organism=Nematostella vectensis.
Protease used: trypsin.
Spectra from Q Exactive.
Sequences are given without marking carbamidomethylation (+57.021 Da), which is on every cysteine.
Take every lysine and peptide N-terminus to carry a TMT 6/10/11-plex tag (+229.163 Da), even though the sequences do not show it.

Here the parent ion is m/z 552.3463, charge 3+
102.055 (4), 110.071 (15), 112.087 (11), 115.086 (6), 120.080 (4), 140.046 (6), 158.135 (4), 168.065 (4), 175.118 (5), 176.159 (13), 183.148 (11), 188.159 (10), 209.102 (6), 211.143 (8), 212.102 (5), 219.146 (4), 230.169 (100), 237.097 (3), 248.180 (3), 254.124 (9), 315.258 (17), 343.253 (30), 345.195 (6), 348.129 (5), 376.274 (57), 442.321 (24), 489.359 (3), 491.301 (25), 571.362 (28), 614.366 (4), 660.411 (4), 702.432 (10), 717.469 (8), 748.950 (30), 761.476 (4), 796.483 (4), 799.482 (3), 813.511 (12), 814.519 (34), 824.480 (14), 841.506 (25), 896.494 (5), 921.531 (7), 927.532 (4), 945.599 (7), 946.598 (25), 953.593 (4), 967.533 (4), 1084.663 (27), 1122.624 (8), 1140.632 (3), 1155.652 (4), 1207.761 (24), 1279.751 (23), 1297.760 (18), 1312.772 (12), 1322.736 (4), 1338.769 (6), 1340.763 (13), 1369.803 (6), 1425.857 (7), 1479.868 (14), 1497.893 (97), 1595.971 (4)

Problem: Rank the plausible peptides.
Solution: IVENRPLLDK, 0.99

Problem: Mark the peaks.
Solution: cleaved tag (230.169); y1+ (376.274); y5+ (814.519); b1+ (343.253); b3+ (571.362); y7+ (1084.663); y2+ (491.301); b5+ (841.506); b2+ (442.321); b9+ (1279.751); a1+ (315.258); b5-NH3+ (824.480); y9+ (1312.772); a5+ (813.511); imm. R-NH3 (112.087); y4+ (717.469); b6-NH3+ (921.531); y6-NH3+ (953.593); imm. E (102.055)